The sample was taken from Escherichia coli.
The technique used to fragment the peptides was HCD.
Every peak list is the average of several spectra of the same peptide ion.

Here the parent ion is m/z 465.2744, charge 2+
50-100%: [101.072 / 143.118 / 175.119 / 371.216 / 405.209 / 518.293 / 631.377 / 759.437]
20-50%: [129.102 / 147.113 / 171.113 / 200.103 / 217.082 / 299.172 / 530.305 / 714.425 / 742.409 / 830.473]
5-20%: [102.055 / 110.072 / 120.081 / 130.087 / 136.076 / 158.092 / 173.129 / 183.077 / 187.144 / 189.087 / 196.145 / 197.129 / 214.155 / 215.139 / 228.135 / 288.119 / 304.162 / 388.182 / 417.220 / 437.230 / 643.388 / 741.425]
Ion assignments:
631.38  y5+
518.29  y4+
143.12  a2+
759.44  y6+
175.12  y1+
101.07  immonium Q
405.21  y3+
371.22  y6-H2O++
171.11  b2+
830.47  y7+
299.17  b3+
200.10  int. AQ
742.41  y6-NH3+
197.13  int. IT-H2O
388.18  y3-NH3+
304.16  y2+
158.09  y1-NH3+
187.14  int. IT-CO
102.06  immonium E
215.14  int. IT
741.43  y6-H2O+
Plausible peptides:
1. VAQIITER (0.99)
Formula: C40H72N12O13
Theoretical neutral mass: 928.5342 Da
Share of listed intensity explained: 70%
Cleavages seen: 7 of 7
Residues the ladder does not order: none